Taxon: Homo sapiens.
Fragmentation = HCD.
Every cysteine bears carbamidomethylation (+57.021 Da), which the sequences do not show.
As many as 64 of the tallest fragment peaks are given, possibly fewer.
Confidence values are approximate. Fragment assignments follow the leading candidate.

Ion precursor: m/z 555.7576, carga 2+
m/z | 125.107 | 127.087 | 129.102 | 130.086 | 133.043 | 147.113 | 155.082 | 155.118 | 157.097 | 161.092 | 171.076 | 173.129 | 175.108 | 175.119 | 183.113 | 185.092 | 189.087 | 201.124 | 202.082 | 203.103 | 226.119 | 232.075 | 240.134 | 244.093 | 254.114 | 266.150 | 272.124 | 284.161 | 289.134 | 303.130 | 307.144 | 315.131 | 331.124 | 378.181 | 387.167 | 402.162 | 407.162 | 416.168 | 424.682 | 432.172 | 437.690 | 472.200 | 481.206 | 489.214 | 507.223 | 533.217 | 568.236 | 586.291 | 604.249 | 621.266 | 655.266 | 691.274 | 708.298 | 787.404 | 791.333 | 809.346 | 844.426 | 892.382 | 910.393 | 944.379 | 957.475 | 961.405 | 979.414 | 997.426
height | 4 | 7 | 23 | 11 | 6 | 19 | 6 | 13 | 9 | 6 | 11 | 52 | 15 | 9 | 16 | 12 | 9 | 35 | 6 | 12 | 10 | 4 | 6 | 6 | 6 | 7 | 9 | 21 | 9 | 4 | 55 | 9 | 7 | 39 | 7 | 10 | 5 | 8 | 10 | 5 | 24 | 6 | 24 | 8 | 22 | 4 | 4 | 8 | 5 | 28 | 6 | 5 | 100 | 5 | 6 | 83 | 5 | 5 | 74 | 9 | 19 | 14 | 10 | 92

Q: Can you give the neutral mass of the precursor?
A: 1109.501 Da, found by subtracting 1.00728 from the m/z and multiplying the difference by 2.

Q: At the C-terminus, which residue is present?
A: K, that is, lysine.

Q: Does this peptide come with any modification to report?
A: No modification to report.

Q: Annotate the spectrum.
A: 147.113 -> y1 +K; 307.144 -> y2 +C; 378.181 -> y3 +A; 507.223 -> y4 +E; 621.266 -> y5 +N; 708.298 -> y6 +S; 809.346 -> y7 +T; 910.393 -> y8 +T; 997.426 -> y9 +S; 201.124 -> b2 +LS; 129.102 -> y1-H2O; 130.086 -> y1-NH3; 289.134 -> y2-H2O; 489.214 -> y4-H2O; 691.274 -> y6-NH3; 791.333 -> y7-H2O; 892.382 -> y8-H2O; 979.414 -> y9-H2O; 183.113 -> b2-H2O; 284.161 -> b3-H2O; 173.129 -> a2; 161.092 -> internal ST-CO; 171.076 -> internal ST-H2O; 175.108 -> internal TT-CO; 185.092 -> internal TT-H2O; 189.087 -> internal ST; 202.082 -> internal SN; 203.103 -> internal TT; 232.075 -> internal AC; 244.093 -> internal NE; 303.130 -> internal TSN; 315.131 -> internal NEA; 331.124 -> internal SNE; 402.162 -> internal SNEA; 432.172 -> internal TSNE; 133.043 -> imm(C(cam))

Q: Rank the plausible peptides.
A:
#1 LSTTSNEACK, 0.99

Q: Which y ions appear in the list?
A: y1, y2, y3, y4, y5, y6, y7, y8 and y9.

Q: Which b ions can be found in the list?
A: b2.